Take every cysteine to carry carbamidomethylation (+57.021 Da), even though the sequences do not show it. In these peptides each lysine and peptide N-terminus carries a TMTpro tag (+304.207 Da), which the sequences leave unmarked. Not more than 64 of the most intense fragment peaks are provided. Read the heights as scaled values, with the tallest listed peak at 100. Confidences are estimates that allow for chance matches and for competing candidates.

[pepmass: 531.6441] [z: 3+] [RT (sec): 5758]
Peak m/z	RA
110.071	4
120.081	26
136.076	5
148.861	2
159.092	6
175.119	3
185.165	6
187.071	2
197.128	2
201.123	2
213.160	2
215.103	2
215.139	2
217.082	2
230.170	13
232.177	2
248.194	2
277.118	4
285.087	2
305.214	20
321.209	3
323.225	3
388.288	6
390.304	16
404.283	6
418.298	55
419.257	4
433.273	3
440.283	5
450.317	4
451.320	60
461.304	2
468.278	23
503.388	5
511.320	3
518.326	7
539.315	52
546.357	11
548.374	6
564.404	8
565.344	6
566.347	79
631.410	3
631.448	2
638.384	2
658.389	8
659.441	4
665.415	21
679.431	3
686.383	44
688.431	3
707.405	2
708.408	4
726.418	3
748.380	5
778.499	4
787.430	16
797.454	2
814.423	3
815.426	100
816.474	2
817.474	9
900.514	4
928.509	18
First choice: YAFELVDK
Assignment confidence: confident, 99%
Modifications: only the fixed ones | Share of listed intensity explained: 68% | Backbone bonds with an ion: 7 of 7
Peak identities: 120.081 is immonium F | 136.076 is immonium Y | 185.165 is internal-LV-CO | 213.160 is internal-LV | 215.103 is internal-VD | 277.118 is internal-FE | 305.214 is whole tag | 440.283 is a1 | 451.320 is y1 | 468.278 is b1 | 511.320 is a2 | 539.315 is b2 | 566.347 is y2 | 658.389 is a3 | 665.415 is y3 | 686.383 is b3 | 778.499 is y4 | 787.430 is a4 | 815.426 is b4 | 900.514 is a5 | 928.509 is b5
Another precursor seems to contribute: VNIGEVLDK [z=3] - 518.326 is b2 | 631.410 is b3 | 679.431 is y3 | 688.431 is b4 | 817.474 is b5

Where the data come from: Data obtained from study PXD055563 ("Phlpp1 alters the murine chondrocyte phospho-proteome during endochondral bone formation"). The analysed material came from Mus musculus. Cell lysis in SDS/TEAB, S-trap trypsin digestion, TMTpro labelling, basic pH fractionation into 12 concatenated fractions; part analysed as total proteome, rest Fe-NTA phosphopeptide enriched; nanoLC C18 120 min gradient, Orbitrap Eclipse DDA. Conditions of this sample: material: chondrocytes; extract: total protein (unenriched); fraction: 08. enzyme=trypsin.